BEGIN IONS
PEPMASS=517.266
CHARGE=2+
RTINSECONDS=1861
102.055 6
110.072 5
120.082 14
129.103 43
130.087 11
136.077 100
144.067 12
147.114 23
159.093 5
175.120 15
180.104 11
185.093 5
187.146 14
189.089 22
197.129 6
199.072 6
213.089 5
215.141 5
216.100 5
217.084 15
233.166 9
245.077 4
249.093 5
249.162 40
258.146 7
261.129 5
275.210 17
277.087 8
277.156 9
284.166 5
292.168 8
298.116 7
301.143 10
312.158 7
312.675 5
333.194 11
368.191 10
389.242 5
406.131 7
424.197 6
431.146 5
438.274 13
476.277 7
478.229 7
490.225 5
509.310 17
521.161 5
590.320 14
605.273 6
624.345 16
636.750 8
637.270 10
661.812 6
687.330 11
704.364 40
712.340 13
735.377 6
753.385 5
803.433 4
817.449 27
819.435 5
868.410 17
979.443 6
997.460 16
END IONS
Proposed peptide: DTLNNSIEK
Posterior probability: 99%
PTMs: none
Neutral mass: 1032.517 Da
Peak annotations: y1+ = 147.114; y3+ = 389.242; y4+ = 476.277; y5+ = 590.320; y6+ = 704.364; y7+ = 817.449; b2+ = 217.084; y1-H2O+ = 129.103; y1-NH3+ = 130.087; y2-H2O+ = 258.146; b2-H2O+ = 199.072; b3-H2O+ = 312.158; a2+ = 189.089; Imm-E = 102.055
Likely also present: YLM[+15.9949]EEDEDAYKK/3 at m/z 517.23, with y2+ = 275.210; b2+ = 277.156; b3+ = 424.197; y3+ = 438.274; y4+ = 509.310; y5+ = 624.345; y6+ = 753.385; y7+ = 868.410; y8+ = 997.460

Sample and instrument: Proteins were proteolysed with trypsin. Mass spectrometer: Orbitrap Fusion Lumos. Fragmentation method: HCD.